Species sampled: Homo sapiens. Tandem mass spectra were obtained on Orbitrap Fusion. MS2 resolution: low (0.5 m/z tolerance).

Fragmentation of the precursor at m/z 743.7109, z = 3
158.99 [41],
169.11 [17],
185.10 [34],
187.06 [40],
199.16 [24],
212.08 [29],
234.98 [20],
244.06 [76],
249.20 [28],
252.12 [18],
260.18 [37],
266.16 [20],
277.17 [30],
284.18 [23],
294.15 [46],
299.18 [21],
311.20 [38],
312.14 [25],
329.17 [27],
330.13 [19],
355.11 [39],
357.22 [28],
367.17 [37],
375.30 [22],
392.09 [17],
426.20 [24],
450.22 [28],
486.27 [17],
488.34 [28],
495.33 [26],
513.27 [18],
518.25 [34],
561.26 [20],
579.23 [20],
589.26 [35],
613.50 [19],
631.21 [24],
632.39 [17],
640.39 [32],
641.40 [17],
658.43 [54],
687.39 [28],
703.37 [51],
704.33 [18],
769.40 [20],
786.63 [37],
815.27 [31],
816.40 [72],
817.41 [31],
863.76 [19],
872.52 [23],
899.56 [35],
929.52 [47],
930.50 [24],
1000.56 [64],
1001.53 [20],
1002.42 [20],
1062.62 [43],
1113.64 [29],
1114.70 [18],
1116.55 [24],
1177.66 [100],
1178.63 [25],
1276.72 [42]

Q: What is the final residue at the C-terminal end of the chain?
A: Lysine [K].

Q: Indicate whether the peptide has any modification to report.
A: Yes. Modification list: a heavy SILAC label on K21.

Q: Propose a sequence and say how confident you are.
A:
#1 DAGIEPGPDTYLALLNAYAEK[Label:13C(6)15N(2)] (99%)

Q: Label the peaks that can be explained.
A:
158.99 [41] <a2>,
169.11 [17] <b2-H2O or y3-H2O^2+>,
185.10 [34] <?>,
187.06 [40] <b2>,
199.16 [24] <?>,
212.08 [29] <?>,
234.98 [20] <?>,
244.06 [76] <b3>,
249.20 [28] <?>,
252.12 [18] <?>,
260.18 [37] <?>,
266.16 [20] <y2-H2O>,
277.17 [30] <?>,
284.18 [23] <y2>,
294.15 [46] <?>,
299.18 [21] <?>,
311.20 [38] <?>,
312.14 [25] <?>,
329.17 [27] <a4>,
330.13 [19] <?>,
355.11 [39] <y3>,
357.22 [28] <b4>,
367.17 [37] <?>,
375.30 [22] <?>,
392.09 [17] <?>,
426.20 [24] <?>,
450.22 [28] <?>,
486.27 [17] <b5>,
488.34 [28] <?>,
495.33 [26] <?>,
513.27 [18] <?>,
518.25 [34] <y4>,
561.26 [20] <?>,
579.23 [20] <?>,
589.26 [35] <y5>,
613.50 [19] <?>,
631.21 [24] <?>,
632.39 [17] <?>,
640.39 [32] <b7>,
641.40 [17] <b7 13C>,
658.43 [54] <?>,
687.39 [28] <?>,
703.37 [51] <y6>,
704.33 [18] <y6 13C>,
769.40 [20] <?>,
786.63 [37] <?>,
815.27 [31] <?>,
816.40 [72] <y7>,
817.41 [31] <y7 13C>,
863.76 [19] <?>,
872.52 [23] <y16^2+>,
899.56 [35] <?>,
929.52 [47] <y8>,
930.50 [24] <y8 13C>,
1000.56 [64] <y9>,
1001.53 [20] <y9 13C>,
1002.42 [20] <?>,
1062.62 [43] <?>,
1113.64 [29] <y10>,
1114.70 [18] <y10 13C>,
1116.55 [24] <b11>,
1177.66 [100] <?>,
1178.63 [25] <?>,
1276.72 [42] <y11>

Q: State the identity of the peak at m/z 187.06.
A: That's b2 at m/z 187.06, in other words the first 2 residues (DA), charge 1+.

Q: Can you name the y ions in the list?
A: y2, y3, y4, y5, y6, y7, y8, y9, y10, y11 and y16.

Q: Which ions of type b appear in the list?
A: b2, b3, b4, b5, b7 and b11.